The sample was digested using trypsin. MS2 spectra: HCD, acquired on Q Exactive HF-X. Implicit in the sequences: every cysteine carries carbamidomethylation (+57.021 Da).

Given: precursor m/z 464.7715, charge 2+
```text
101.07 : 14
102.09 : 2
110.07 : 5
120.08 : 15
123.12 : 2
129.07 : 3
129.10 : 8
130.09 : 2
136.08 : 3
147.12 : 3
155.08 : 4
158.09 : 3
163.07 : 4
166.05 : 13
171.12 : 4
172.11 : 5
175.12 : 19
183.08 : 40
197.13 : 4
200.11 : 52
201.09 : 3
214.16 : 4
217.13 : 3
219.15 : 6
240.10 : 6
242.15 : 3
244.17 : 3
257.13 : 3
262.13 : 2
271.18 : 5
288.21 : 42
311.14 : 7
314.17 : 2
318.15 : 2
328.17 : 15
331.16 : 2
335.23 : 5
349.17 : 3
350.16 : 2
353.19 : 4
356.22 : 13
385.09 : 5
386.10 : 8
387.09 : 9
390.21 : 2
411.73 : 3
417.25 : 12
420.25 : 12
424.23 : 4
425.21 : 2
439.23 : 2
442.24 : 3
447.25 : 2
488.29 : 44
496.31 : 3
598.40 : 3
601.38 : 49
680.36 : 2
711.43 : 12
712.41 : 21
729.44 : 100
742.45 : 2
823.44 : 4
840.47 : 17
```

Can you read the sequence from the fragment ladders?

The precursor appears at m/z 464.7715 with charge 2+; its neutral mass is 927.528 Da.

y ions in order from the C-terminus, measured from water plus a proton (19.018):
y1 175.12: +156.10 = R
y2 288.21: +113.09 = L/I
y3 417.25: +129.04 = E
y4 488.29: +71.04 = A
y5 601.38: +113.09 = L/I
y6 729.44: +128.06 = Q
Last y -> MH+ (whole peptide): 199.10 = a gap that may be A + Q (this step gives no order)

b series, reading in from the N-terminus, initial value a proton (1.007):
b2 200.11: +199.10 = a gap that may be A + Q (this step gives no order)
b3 328.17: +128.06 = Q

Sequence with mass gaps: (199.10 Da)QLAELR. L is written for L/I.

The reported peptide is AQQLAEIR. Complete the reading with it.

AQ weighs 199.096, for the gap of 199.10.
Calculated mass 927.514 Da; observed 927.528 Da.

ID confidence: confident
Fragment ions:
immonium Q 101.07
y_1-NH3 158.09
a_2 172.11
y_1 175.12
b_2-NH3 183.08
b_2 200.11
internal-AE 201.09
internal-QL-CO 214.16
internal-QL 242.15
internal-QQ 257.13
y_2-NH3 271.18
y_2 288.21
b_3-NH3 311.14
internal-LAE 314.17
b_3 328.17
y_6-H2O++ 356.22
y_3 417.25
y_7-H2O++ 420.25
b_4-NH3 424.23
internal-QLAE 442.24
y_4 488.29
y_5 601.38
y_6-H2O 711.43
y_6-NH3 712.41
y_6 729.44
y_7-NH3 840.47